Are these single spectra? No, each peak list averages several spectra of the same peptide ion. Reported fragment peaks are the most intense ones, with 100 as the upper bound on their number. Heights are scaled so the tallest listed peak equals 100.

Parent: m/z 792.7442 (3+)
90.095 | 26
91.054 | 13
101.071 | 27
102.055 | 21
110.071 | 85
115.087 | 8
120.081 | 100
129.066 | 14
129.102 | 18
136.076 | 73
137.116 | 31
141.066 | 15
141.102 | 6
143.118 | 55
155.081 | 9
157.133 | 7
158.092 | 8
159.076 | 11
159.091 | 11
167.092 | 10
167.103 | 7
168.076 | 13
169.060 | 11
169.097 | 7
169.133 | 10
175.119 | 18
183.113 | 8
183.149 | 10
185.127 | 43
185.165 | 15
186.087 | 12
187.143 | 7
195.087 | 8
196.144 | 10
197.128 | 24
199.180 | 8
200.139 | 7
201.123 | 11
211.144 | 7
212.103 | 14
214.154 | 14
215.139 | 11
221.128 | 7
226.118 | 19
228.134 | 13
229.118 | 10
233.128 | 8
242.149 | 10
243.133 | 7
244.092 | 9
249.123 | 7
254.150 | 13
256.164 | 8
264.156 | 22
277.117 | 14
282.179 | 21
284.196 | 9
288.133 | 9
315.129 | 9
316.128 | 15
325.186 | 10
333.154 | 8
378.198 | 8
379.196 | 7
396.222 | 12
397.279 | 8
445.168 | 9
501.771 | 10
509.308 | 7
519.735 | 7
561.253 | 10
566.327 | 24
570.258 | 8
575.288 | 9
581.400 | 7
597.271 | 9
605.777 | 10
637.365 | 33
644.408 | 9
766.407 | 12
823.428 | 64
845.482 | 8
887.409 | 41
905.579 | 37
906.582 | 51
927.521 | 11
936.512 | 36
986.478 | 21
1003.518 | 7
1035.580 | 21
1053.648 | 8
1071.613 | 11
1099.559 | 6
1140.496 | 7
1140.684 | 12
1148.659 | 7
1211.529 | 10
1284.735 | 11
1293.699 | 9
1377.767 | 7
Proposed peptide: QGFELDATHGTAIVLGEAGINPR(+10.01), probability 99%
Modified residues: a heavy SILAC label on R23
Calculated mass: 2375.2109 Da
Bonds covered: 14 of 22
From protein: Carbamoyl phosphate synthase large chain (carB, P00968)
Organism: Escherichia coli
Order taken from the database: Q1-G2, E4-H9, G10-A12
Peak identities:
101.071 a1
102.055 imm(E)
110.071 imm(H)
120.081 imm(F)
158.092 a2
168.076 b2-H2O
169.060 b2-NH3
185.127 y1
186.087 b2
242.149 internal-AGI
282.179 y2
284.196 internal-AIV
315.129 internal-GEAG
316.128 b3-NH3
325.186 internal-INP
333.154 b3
379.196 y3-NH3
396.222 y3
397.279 internal-AIVL
445.168 b4-NH3
509.308 y4
519.735 b10-H2O^2
566.327 y5
570.258 b11-H2O^2
605.777 b12-H2O^2
637.365 y6
766.407 y7
823.428 y8
936.512 y9
1035.580 y10
1140.496 b11-NH3
1148.659 y11
1211.529 b12-NH3
1377.767 y14

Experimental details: Source organism: Escherichia coli. Fragmentation = HCD.